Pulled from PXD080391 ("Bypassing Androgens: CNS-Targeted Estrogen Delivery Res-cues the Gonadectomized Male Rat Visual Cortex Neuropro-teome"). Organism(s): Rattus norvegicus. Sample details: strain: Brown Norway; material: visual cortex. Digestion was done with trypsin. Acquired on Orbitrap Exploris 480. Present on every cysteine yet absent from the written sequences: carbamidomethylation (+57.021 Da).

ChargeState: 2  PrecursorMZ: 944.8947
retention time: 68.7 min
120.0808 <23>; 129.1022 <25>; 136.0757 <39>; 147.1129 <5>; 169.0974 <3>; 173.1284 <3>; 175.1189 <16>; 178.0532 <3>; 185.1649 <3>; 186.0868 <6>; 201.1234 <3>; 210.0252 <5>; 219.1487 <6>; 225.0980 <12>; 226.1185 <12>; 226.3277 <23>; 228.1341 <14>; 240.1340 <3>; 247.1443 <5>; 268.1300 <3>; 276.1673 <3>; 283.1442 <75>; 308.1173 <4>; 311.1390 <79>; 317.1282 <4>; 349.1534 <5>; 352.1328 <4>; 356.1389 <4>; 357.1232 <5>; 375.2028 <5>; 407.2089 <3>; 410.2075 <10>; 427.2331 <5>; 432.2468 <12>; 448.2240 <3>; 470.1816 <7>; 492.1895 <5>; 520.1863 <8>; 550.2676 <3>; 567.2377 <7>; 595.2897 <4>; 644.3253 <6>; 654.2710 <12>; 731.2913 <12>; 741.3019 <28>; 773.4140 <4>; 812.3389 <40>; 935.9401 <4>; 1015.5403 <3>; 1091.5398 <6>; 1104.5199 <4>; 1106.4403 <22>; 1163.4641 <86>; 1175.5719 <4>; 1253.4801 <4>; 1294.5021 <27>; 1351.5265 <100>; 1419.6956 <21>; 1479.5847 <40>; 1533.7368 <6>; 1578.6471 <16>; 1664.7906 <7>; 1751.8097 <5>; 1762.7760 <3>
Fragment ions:
175.1189 → y1
276.1673 → y2
407.2089 → y3
567.2377 → y4
654.2710 → y5
741.3019 → y6
812.3389 → y7
1106.4403 → y9
1163.4641 → y10
1294.5021 → y11
1351.5265 → y12
1479.5847 → y13
1578.6471 → y14
311.1390 → b2
410.2075 → b3
595.2897 → b5
731.2913 → y13-H2O^2
283.1442 → a2
186.0868 → int(QG)
219.1487 → int(FV-CO)
228.1341 → int(VQ)
247.1443 → int(FV)
317.1282 → int(QGM)
352.1328 → int(MGY)
375.2028 → int(FVQ)
120.0808 → imm. F
136.0757 → imm. Y
Putative IDs:
  YFVQGMGYMASSCMTR 0.99
Calculated monoisotopic mass: 1887.7776 Da | Precursor error: -1.5 ppm | Share of listed intensity explained: 74% | Cleavages seen: 13 of 15 | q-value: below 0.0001 | Source protein: Protein NDRG2 (Ndrg2, Q8VBU2) | Protein positions: 309-324
Probably mixed in: HSMNPFCEIAVEEAVR [z=2] - b2 225.0980, b3 356.1389, b4 470.1816, y7 773.4140, y9 1015.5403, y10 1175.5719, y12 1419.6956, y13 1533.7368, y15 1751.8097